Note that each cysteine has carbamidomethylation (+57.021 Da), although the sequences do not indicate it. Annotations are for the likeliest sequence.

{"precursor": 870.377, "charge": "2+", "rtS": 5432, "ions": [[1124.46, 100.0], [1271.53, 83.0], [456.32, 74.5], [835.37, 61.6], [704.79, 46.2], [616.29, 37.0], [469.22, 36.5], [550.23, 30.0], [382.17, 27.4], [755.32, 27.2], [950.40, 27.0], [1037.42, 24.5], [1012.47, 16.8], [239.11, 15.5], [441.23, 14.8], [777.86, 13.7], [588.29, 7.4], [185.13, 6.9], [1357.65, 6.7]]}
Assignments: 550.23 [y5], 835.37 [y8 +GLD], 950.40 [y9 +N[+0.9840]], 1037.42 [y10 +S], 1124.46 [y11 +S], 1271.53 [y12 +F], 704.79 [y13 2+ +H], 755.32 [y14 2+ +T], 469.22 [b4], 616.29 [b5 +F], 441.23 [a4], 588.29 [a5], 239.11 [int(TH)]
Matches:
1) MVTHFSSN[+0.9840]GLDSACGR 99%
Modifications: deamidation on N8
Calculated mass: 1738.7403 Da
Share of listed intensity explained: 78%

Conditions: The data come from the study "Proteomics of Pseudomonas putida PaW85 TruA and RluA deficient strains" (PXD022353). The sample analysed here came from Pseudomonas putida KT2440. Experimental condition: strain: PaW85 (KT2440 isogenic); material: whole cells; genotype: truA deletion; medium: M9 glucose + casamino acids; time: mid-log phase. Proteolysis was carried out with trypsin. Data acquired on LTQ Orbitrap XL.